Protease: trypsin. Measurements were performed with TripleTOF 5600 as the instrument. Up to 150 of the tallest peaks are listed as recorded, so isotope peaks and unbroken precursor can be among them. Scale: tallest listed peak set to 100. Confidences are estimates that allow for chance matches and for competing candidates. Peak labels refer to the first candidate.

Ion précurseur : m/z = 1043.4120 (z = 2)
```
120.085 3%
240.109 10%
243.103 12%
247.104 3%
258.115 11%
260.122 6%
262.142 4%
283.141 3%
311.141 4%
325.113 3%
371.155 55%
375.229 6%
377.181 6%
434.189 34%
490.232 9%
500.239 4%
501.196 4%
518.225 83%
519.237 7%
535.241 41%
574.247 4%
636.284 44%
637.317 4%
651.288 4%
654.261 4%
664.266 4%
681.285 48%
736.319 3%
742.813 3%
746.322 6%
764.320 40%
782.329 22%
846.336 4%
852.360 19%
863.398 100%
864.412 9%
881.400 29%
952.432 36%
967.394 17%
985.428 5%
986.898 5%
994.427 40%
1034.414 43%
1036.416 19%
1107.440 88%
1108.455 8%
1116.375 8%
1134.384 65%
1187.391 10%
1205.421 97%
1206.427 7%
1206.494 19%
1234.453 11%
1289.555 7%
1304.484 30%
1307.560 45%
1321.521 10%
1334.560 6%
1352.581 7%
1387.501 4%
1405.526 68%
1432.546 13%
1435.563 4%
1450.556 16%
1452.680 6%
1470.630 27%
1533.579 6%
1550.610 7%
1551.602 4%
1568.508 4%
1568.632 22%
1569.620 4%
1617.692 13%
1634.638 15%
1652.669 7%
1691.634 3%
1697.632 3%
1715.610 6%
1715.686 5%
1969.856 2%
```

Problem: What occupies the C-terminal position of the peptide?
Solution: Lysine, i.e. K.

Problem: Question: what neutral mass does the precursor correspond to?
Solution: A neutral mass of 2084.809 Da follows from (m/z − 1.00728) × 2.

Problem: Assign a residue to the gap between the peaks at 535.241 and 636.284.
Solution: Gap 101.043: threonine (T), residue mass 101.048.

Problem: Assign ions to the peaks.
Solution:
ion	m/z
y2 +DK	262.142
y4 +GD	434.189
y5 +T	535.241
y6 +T	636.284
y8 +SE	852.360
y9 +D	967.394
y10 +S(+79.97)	1134.384
y11 +A	1205.421
y12 +V	1304.484
y13 +T	1405.526
y14 +Y	1568.632
y15 +F	1715.686
y17^2 +EQ	986.898
b3 +(+42.01)-AEQ	371.155
b4 +F	518.225
b5 +Y	681.285
b6 +T	782.329
b7 +V	881.400
b8 +A	952.432
b10 +S(+79.97)D	1234.453
b11 +S	1321.521
b12 +E	1450.556
b14 +TT	1652.669
y10-H3PO4	1036.416
y10-H2O	1116.375
y11-H3PO4	1107.440
y11-H2O	1187.391
y12-H3PO4	1206.494
y13-H3PO4	1307.560
y13-H2O	1387.501
y14-H3PO4	1470.630
y14-H2O	1550.610
y15-H3PO4	1617.692
y15-H2O	1697.632
b4-NH3	501.196
b5-NH3	664.266
b6-H2O	764.320
b7-H2O	863.398
b12-H3PO4	1352.581
b12-H2O	1432.546
b13-H2O	1533.579
b14-H2O	1634.638
b15-H2O	1691.634
a4	490.232
precursor-H3PO4^2	994.427
precursor-H2O^2	1034.414
int. FY	311.141
y11 13C	1206.427
y14-H2O 13C	1551.602

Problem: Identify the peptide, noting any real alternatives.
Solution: (+42.01)-AEQFYTVAS(+79.97)DSETTGDDK (very high)

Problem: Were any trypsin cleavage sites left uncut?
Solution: None present.

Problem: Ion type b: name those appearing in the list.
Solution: b3, b4, b5, b6, b7, b8, b10, b11, b12 and b14.

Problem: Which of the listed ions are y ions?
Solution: y2, y4, y5, y6, y8, y9, y10, y11, y12, y13, y14, y15 and y17.